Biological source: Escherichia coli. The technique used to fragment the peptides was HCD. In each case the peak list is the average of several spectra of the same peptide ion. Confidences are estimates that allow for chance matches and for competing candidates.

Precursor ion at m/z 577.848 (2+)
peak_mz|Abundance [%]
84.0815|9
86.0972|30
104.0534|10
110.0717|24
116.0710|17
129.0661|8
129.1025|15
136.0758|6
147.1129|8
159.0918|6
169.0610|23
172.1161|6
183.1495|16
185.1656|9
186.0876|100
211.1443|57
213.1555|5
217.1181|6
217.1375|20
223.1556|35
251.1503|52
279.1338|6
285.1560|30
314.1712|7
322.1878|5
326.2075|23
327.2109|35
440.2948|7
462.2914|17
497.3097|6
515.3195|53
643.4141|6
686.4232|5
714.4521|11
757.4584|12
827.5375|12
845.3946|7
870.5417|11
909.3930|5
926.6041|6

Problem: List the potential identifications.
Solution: GQVLAK[+43.0058]PGTIK [99%]

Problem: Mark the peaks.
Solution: y(1) 147.11, y(5) 515.32, y(6) 686.42, y(7) 757.46, y(8) 870.54, b(2) 186.09, b(3) 285.16, y(1)-H2O 129.10, y(5)-H2O 497.31, b(2)-NH3 169.06, imm K-NH3 84.08, imm L/I 86.10

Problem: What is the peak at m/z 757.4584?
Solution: m/z 757.4584: y(7), the last 7 residues (AKPGTIK), charge 1+.

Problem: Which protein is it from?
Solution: Elongation factor Tu 2 (tufB, P0CE48), residues 290 to 300; the same sequence is also encoded elsewhere (other genes: 1).